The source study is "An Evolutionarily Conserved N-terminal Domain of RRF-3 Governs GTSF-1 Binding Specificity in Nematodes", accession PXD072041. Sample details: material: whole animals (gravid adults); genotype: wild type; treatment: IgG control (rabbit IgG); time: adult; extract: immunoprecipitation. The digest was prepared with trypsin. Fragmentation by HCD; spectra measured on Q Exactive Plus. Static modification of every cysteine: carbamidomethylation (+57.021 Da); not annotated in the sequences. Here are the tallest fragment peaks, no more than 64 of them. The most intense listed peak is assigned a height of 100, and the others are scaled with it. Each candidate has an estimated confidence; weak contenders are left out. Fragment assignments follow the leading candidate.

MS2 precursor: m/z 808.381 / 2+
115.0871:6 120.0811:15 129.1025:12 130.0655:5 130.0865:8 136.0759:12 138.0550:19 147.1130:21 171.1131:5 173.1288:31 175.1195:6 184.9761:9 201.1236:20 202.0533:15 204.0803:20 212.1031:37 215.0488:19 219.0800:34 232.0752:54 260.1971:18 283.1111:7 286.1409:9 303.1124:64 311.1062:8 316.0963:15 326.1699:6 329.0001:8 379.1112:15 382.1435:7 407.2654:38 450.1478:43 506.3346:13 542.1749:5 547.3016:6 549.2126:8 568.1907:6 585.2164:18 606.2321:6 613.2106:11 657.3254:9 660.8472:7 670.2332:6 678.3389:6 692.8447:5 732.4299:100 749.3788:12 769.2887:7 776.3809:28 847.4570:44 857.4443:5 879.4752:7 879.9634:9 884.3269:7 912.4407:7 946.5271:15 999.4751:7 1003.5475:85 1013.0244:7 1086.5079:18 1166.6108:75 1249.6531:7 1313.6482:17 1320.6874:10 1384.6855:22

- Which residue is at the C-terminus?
  Residue: lysine (K).

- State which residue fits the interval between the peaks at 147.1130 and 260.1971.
  The difference is 113.0841, which corresponds to leucine or isoleucine (L/I), residue mass 113.0841.

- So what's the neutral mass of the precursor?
  1614.747 Da [(m/z − 1.00728) × 2].

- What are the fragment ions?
  147.1130 y1 | 260.1971 y2 | 407.2654 y3 | 506.3346 y4 | 732.4299 y6 | 847.4570 y7 | 946.5271 y8 | 1003.5475 y9 | 1166.6108 y10 | 1313.6482 y11 | 657.3254 y11(2+) | 1384.6855 y12 | 692.8447 y12(2+) | 232.0752 b2 | 303.1124 b3 | 450.1478 b4 | 613.2106 b5 | 670.2332 b6 | 884.3269 b8 | 129.1025 y1-H2O | 130.0865 y1-NH3 | 1249.6531 y11-CH4SO | 1320.6874 y12-CH4SO | 660.8472 y12-CH4SO(2+) | 549.2126 b5-CH4SO | 606.2321 b6-CH4SO | 204.0803 a2 | 585.2164 a5 | 776.3809 p-CH4SO(2+) | 219.0800 int AM[Oxidation] | 283.1111 int M[Oxidation]Y-CO | 311.1062 int M[Oxidation]Y | 326.1699 int PEV | 379.1112 int CAM[Oxidation] | 382.1435 int AM[Oxidation]Y | 542.1749 int CAM[Oxidation]Y | 120.0811 immonium F | 136.0759 immonium Y

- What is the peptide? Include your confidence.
  ACAM[Oxidation]YGVDPEVFLK - secure, 99%

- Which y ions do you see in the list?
  y1, y2, y3, y4, y6, y7, y8, y9, y10, y11 and y12.

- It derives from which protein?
  Unc-54 (WBGene00117763, A0A2A6B7G8, Pristionchus pacificus), residues 386 to 399.